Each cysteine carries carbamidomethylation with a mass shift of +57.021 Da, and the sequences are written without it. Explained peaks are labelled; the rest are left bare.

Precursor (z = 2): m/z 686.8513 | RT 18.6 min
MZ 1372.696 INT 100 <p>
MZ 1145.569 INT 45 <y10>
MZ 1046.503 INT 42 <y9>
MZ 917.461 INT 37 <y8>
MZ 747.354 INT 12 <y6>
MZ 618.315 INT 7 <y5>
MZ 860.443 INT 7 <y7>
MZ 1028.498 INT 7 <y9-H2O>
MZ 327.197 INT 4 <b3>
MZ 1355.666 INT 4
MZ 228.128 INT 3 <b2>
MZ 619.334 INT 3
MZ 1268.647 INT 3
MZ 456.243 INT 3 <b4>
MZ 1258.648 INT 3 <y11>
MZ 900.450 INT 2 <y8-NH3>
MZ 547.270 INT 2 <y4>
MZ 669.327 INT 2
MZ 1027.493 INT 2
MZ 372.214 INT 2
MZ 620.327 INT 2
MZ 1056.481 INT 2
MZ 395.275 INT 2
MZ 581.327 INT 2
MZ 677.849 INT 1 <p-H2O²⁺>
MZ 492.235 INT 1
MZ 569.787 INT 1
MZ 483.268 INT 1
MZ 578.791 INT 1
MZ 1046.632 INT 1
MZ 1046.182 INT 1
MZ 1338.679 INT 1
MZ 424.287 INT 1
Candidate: NLVEGLEADEKR
Probability: 99%
Formula: C57H97N17O22
Error: -8.3 ppm
Explained intensity: 90%
Bonds covered: 8 of 11
From protein: fumarate hydratase (PDIGIT_LOCUS1546, A0A9W4U513)
Position in protein: 463-474
Precursor neutral mass: 1371.688 Da

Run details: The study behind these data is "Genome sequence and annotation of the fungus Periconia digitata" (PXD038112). Source species: Periconia digitata. Recorded for this sample: strain: Y3 (CNCM I-4278); material: mycelium. Cleavage enzyme: trypsin. MS instrument: timsTOF Pro.